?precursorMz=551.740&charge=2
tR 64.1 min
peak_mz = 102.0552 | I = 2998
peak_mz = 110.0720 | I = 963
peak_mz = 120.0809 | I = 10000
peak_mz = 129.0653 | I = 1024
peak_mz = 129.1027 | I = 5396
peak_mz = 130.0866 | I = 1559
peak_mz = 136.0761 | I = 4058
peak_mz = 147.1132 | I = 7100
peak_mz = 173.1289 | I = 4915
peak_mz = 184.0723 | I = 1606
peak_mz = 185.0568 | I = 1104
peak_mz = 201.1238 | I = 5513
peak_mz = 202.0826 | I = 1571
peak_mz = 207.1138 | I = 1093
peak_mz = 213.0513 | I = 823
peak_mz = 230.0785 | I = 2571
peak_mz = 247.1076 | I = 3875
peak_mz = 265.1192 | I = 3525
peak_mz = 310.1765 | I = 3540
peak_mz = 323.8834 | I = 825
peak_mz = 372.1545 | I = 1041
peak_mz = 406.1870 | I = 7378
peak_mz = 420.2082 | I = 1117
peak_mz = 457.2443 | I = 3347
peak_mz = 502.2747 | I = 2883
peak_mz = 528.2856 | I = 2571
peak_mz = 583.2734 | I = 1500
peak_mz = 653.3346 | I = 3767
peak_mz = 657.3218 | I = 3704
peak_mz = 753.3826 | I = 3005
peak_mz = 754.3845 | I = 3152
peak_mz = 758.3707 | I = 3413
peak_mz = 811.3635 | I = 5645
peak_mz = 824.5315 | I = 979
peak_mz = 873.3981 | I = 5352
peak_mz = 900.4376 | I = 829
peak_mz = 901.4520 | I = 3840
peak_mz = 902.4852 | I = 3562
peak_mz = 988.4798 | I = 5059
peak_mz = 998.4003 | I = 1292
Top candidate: NDN(deam)TEAFYK
Estimated confidence: 0.99
Mods: deamidation on N3; Calculated mass: 1101.4615 Da; Protein: DnaJ homolog subfamily C member 3 (DNAJC3, Q13217); Residues: 219-227; Organism: Homo sapiens; Neutral mass: 1101.465 Da; Order not shown by the fragments: N1-D2
Ion assignments: Imm-F (120.0809); y1 (147.1132); y1-H2O (129.1027); y7 (873.3981); Imm-Y (136.0761); y5 (657.3218); y2 (310.1765); y6 (758.3707); y3 (457.2443); Imm-E (102.0552); b2 (230.0785); y4 (528.2856); a2 (202.0826); y1-NH3 (130.0866); b2-NH3 (213.0513)

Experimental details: This sample is of Homo sapiens origin. Peptides were generated by digestion with trypsin. Spectra were acquired by HCD fragmentation.